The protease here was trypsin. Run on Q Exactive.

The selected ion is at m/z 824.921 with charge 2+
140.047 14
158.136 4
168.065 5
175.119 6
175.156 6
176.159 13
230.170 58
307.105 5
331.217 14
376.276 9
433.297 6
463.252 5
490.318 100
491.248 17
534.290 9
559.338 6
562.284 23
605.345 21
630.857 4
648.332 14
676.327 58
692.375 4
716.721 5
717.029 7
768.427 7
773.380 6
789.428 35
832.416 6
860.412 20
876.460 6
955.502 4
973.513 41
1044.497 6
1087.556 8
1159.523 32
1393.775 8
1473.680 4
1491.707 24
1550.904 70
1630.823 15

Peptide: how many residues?
12 residues long.

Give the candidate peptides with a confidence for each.
1. [TMT6plex]-TC[Carbamidomethyl]ANPSPSN[Deamidated]GGK[TMT6plex] (99%)

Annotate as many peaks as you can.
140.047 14 ?
158.136 4 ?
168.065 5 ?
175.119 6 ?
175.156 6 ?
176.159 13 ?
230.170 58 intact tag
307.105 5 ?
331.217 14 b1
376.276 9 y1
433.297 6 y2
463.252 5 a2
490.318 100 y3
491.248 17 b2
534.290 9 a3
559.338 6 ?
562.284 23 b3
605.345 21 y4
630.857 4 ?
648.332 14 a4
676.327 58 b4
692.375 4 y5
716.721 5 ?
717.029 7 ?
768.427 7 ?
773.380 6 b5
789.428 35 y6
832.416 6 a6
860.412 20 b6
876.460 6 y7
955.502 4 y8-H2O
973.513 41 y8
1044.497 6 b8
1087.556 8 y9
1159.523 32 b9
1393.775 8 ?
1473.680 4 ?
1491.707 24 ?
1550.904 70 ?
1630.823 15 ?